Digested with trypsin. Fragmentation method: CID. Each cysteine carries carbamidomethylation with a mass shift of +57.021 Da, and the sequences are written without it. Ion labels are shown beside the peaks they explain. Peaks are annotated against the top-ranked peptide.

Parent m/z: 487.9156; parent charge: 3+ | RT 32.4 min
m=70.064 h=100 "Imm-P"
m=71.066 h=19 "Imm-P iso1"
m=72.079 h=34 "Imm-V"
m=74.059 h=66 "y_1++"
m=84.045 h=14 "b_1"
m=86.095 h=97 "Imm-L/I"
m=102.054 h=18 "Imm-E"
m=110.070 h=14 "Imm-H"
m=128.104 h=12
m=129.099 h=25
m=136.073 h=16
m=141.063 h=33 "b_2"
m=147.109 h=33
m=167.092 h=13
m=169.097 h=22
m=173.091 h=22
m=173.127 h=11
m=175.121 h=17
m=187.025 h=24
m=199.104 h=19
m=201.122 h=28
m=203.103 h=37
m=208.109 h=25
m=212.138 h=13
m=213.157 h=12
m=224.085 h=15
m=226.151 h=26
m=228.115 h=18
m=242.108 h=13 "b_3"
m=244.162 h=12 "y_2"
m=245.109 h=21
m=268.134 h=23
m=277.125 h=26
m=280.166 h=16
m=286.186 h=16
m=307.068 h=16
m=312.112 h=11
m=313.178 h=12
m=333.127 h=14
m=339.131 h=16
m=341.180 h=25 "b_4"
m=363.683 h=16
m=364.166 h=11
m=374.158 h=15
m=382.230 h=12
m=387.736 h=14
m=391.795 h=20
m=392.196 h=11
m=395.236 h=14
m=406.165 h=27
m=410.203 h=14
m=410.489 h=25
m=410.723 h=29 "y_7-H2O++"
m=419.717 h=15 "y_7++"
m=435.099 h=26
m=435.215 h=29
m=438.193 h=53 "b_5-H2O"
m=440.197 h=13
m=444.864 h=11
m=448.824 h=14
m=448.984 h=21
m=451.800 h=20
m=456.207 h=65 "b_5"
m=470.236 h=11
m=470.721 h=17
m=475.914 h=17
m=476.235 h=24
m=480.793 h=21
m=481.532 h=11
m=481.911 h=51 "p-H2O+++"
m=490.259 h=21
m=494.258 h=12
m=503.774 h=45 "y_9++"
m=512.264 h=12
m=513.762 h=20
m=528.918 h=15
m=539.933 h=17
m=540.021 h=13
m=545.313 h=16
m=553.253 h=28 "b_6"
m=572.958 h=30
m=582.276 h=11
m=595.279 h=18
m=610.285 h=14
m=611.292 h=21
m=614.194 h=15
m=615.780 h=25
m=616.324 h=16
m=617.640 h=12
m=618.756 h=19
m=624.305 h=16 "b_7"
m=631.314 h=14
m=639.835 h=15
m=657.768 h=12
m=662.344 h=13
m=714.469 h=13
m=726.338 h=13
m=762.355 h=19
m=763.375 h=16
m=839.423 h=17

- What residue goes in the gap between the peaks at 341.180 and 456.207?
  The peaks are 115.027 apart, matching aspartate (D) with residue mass 115.027.

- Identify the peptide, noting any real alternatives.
  (+26)-GGTVDPATLNEHPK
Estimated probability: 85%

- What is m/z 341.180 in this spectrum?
  The ion b_4 gives the peak at m/z 341.180; it corresponds to the first 4 residues (GGTV), charge 1+.